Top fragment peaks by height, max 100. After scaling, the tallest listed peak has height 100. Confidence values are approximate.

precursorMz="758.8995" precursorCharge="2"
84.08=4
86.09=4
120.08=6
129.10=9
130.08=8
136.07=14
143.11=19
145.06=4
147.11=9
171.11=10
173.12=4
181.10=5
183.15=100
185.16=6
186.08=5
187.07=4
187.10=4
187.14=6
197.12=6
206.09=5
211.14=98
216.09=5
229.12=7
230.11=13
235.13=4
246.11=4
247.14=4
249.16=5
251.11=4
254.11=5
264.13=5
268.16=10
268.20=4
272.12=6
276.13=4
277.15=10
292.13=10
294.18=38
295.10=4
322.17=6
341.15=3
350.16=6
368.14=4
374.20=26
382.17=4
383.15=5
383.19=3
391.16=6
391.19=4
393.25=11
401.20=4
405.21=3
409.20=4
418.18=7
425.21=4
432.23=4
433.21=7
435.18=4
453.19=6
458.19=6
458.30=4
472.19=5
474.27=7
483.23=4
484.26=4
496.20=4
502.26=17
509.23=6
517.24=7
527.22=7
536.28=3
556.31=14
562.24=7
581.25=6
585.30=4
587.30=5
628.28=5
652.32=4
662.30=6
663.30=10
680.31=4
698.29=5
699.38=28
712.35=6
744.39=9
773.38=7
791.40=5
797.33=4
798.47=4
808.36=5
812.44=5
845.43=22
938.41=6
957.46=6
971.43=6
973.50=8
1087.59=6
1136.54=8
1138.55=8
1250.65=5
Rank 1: AVPIYQTTSYVFK
Reliability: uncertain, 50%
Also possible: AVPLYQTTSYVFK (uncertain, 50%)
The sequence fits with Ile and with Leu.
Interpreted peaks (best match): 84.08 -> K-NH3 immonium, 86.09 -> L/I immonium, 120.08 -> F immonium, 129.10 -> y1-H2O, 130.08 -> y1-NH3, 136.07 -> Y immonium, 147.11 -> y1, 171.11 -> b2, 268.16 -> b3, 277.15 -> y2-NH3, 294.18 -> y2, 393.25 -> y3, 556.31 -> y4, 744.39 -> y6, 845.43 -> y7, 973.50 -> y8, 1136.54 -> y9

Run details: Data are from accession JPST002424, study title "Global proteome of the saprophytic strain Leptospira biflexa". Sample details: organism: Leptospira biflexa; strain: serovar Patoc strain Patoc 1 (Paris); fraction: gel section 5. Proteolysis: trypsin. Tandem mass spectra were obtained on Q Exactive.